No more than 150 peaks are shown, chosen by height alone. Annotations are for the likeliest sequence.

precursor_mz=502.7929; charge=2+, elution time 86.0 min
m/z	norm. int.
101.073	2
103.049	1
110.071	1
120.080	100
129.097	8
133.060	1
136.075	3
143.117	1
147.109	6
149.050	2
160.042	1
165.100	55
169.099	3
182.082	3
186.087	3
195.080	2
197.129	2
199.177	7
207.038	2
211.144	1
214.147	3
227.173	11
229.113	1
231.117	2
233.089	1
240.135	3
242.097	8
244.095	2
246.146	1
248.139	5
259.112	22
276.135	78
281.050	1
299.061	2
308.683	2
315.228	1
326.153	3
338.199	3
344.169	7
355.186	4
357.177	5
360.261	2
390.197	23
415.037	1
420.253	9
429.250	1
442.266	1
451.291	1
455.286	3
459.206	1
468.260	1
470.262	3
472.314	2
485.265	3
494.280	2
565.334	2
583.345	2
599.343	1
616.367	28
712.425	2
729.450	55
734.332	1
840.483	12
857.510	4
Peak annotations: 120.08 = immonium F, 244.10 = int(DQ), 248.14 = a2, 259.11 = b2-NH3, 276.14 = b2, 308.68 = y5++, 357.18 = int(IDQ), 390.20 = y3, 420.25 = y7-H2O++, 455.29 = int(IIID), 470.26 = int(IIDQ), 485.27 = y4-H2O, 494.28 = prec-NH3++, 599.34 = y5-NH3, 616.37 = y5, 712.43 = y6-NH3, 729.45 = y6, 840.48 = y7-NH3, 857.51 = y7
Proposed sequence: FQIIIDQK (95%)
Monoisotopic mass: 1003.5702 Da
Mass error: +1.0 ppm
Backbone bonds with an ion: 4 of 7
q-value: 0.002
Neutral mass: 1003.571 Da
Order taken from the database: D6-K8

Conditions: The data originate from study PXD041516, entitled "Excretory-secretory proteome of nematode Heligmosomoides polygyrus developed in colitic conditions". Organism(s): Heligmosomoides polygyrus bakeri. Experimental condition: material: excretory-secretory products; time: L4 stage (6 days post infection). The digesting enzyme was trypsin. The mass spectrometer used for acquisition was LTQ Orbitrap Elite.